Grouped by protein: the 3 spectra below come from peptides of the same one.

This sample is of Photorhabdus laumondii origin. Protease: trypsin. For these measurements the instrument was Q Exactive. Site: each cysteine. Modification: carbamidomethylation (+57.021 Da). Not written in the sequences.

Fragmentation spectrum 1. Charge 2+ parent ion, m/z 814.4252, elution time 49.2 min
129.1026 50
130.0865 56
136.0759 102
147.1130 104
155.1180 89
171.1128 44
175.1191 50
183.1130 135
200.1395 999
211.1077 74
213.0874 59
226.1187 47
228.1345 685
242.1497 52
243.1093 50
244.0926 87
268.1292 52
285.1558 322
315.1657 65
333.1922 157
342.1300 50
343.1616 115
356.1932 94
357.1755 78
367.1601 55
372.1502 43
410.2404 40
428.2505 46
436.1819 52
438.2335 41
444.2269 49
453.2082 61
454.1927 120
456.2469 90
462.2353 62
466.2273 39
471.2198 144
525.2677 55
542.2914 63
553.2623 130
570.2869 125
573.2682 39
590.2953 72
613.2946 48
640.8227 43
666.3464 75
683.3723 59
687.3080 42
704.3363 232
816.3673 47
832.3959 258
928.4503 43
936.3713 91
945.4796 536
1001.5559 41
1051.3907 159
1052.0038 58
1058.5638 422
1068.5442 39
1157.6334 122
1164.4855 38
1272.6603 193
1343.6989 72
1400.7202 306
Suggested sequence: NLGADVILQNQEWK, 0.99
Annotation:
y1-H2O 129.1026
y1-NH3 130.0865
y1 147.1130
internal-LG 171.1128
a2 200.1395
b2-NH3 211.1077
b2 228.1345
internal-LQ 242.1497
internal-QN 243.1093
internal-GAD 244.0926
b3-NH3 268.1292
b3 285.1558
y2 333.1922
internal-GADV 343.1616
b4 356.1932
internal-LGAD 357.1755
internal-NQE 372.1502
y3-H2O 444.2269
b5-H2O 453.2082
b5-NH3 454.1927
y3 462.2353
b5 471.2198
a6 542.2914
b6-NH3 553.2623
b6 570.2869
y4-NH3 573.2682
y4 590.2953
b7-NH3 666.3464
b7 683.3723
y5-NH3 687.3080
y5 704.3363
y6 832.3959
y7-NH3 928.4503
y7 945.4796
y8 1058.5638
y9 1157.6334
y10 1272.6603
y11 1343.6989
y12 1400.7202

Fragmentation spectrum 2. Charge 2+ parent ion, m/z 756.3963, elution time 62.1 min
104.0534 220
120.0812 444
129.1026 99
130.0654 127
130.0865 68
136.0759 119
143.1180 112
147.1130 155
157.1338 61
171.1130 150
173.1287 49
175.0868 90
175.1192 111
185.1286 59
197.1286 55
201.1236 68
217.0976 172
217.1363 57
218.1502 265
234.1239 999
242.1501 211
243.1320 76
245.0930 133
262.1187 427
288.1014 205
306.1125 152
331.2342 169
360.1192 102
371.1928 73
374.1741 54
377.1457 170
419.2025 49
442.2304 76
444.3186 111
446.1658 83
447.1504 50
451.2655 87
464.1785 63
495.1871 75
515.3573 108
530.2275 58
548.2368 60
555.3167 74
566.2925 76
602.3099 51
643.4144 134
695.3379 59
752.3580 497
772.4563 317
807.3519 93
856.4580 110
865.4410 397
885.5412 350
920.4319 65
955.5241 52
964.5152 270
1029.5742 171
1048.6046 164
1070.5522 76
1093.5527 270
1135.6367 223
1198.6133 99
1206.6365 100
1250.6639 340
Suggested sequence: NFDSYLEQALIAK, 0.90
Annotation:
imm F 120.0812
y1-H2O 129.1026
y1-NH3 130.0865
imm Y 136.0759
y1 147.1130
internal-AL-CO 157.1338
internal-AL 185.1286
y2-NH3 201.1236
y2 218.1502
a2 234.1239
internal-LE 243.1320
b2-NH3 245.0930
b2 262.1187
y3 331.2342
b3-NH3 360.1192
internal-LEQ 371.1928
b3 377.1457
internal-LEQA 442.2304
y4 444.3186
b4-H2O 446.1658
b4-NH3 447.1504
b4 464.1785
y5 515.3573
y6 643.4144
y7 772.4563
y8 885.5412
y9 1048.6046
y10 1135.6367
y11 1250.6639

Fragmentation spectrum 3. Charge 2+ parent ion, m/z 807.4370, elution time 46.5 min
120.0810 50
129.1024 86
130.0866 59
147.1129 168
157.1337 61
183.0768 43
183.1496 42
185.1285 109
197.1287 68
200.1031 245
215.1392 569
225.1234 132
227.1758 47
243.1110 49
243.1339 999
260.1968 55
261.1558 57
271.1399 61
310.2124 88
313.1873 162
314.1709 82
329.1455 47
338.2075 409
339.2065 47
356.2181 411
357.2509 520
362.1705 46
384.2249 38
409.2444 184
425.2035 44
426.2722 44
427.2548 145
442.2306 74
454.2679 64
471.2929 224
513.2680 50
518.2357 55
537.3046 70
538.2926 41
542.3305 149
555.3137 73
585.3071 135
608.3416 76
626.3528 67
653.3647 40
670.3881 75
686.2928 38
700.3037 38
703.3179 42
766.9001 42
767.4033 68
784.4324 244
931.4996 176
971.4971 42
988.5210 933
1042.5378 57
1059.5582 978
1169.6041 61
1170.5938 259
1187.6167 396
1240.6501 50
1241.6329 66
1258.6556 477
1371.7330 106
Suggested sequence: ELLAQAGFNQANPLK, 0.99
Annotation:
imm F 120.0810
y1-H2O 129.1024
y1-NH3 130.0866
y1 147.1129
internal-LA-CO 157.1337
internal-LA 185.1285
internal-AQ 200.1031
a2 215.1392
b2-H2O 225.1234
internal-LL 227.1758
internal-NQ 243.1110
b2 243.1339
y2 260.1968
internal-AQA 271.1399
internal-LAQ 313.1873
b3-H2O 338.2075
b3-H2O isotope 339.2065
b3 356.2181
y3 357.2509
internal-LAQA 384.2249
b4-H2O 409.2444
internal-LLAQ 426.2722
b4 427.2548
y4-NH3 454.2679
y4 471.2929
b5-H2O 537.3046
b5-NH3 538.2926
y5 542.3305
b5 555.3137
b6-H2O 608.3416
b6 626.3528
y6-NH3 653.3647
y6 670.3881
y7-NH3 767.4033
y7 784.4324
y8 931.4996
y9-NH3 971.4971
y9 988.5210
y10-NH3 1042.5378
y10 1059.5582
y11-NH3 1170.5938
y11 1187.6167
y12-NH3 1241.6329
y12 1258.6556
y13 1371.7330

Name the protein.
Oligopeptide ABC transporter substrate-binding protein OppA (GPY51_16495, A0A6L9JM20).

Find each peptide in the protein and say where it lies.
ELLAQAGFNQANPLK (374-388), NLGADVILQNQEWK (413-426), NFDSYLEQALIAK (473-485).

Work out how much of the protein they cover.
That is 42 of 545 residues, so 8%.